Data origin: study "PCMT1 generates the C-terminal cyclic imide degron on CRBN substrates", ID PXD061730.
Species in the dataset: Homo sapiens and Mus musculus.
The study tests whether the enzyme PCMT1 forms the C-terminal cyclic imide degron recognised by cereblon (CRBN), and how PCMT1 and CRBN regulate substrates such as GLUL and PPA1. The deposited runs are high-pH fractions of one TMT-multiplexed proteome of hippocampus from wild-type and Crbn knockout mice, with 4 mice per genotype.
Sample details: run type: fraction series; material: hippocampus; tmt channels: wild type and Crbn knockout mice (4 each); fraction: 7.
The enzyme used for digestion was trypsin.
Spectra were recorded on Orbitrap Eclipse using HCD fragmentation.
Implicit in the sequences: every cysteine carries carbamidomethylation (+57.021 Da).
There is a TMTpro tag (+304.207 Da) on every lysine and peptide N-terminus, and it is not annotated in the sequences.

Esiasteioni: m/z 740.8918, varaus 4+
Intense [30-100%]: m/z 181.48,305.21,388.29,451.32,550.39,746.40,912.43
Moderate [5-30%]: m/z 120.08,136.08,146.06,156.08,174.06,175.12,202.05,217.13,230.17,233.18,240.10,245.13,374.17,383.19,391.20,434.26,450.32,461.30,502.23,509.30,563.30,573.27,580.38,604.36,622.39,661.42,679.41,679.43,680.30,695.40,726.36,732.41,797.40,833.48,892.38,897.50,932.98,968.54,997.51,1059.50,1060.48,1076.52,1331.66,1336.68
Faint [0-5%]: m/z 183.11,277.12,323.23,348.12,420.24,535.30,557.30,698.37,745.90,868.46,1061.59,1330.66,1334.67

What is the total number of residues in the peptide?
Length: 16 residues.

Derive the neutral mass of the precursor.
The calculation (m/z − 1.00728) × 4 returns 2959.538 Da.

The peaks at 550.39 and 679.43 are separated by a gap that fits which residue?
The gap is 129.04, which matches glutamate (E), residue mass 129.04.

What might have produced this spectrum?
EEYADFKPFEQAW(+31.99)EVK
Estimated probability: 90%
Other candidates: -

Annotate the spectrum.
{"immonium F": 120.08, "immonium Y": 136.08, "internal PF-CO": 217.13, "internal PF": 245.13, "internal FE": 277.12, "tag ion": 305.21, "internal W(+31.99)E": 348.12, "internal PFE": 374.17, "b1": 434.26, "y1": 451.32, "internal PFEQ": 502.23, "a2": 535.30, "y2": 550.39, "b2": 563.30, "internal PFEQA": 573.27, "internal FK": 580.38, "y3-H2O": 661.42, "y3": 679.43, "internal DFK": 695.40, "a3": 698.37, "b3": 726.36, "b7++": 746.40, "b4": 797.40, "b9++": 868.46, "y4": 897.50, "b5": 912.43, "b10++": 932.98, "y5": 968.54, "b6": 1059.50}

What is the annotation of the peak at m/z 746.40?
That peak, m/z 746.40, is b7++: the first 7 residues (EEYADFK), charge 2+.

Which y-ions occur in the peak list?
y1, y2, y3, y4 and y5.

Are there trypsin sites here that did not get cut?
Count: 0.

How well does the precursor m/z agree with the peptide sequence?
From the calculated m/z, 740.8929, an error of -1.5 ppm follows.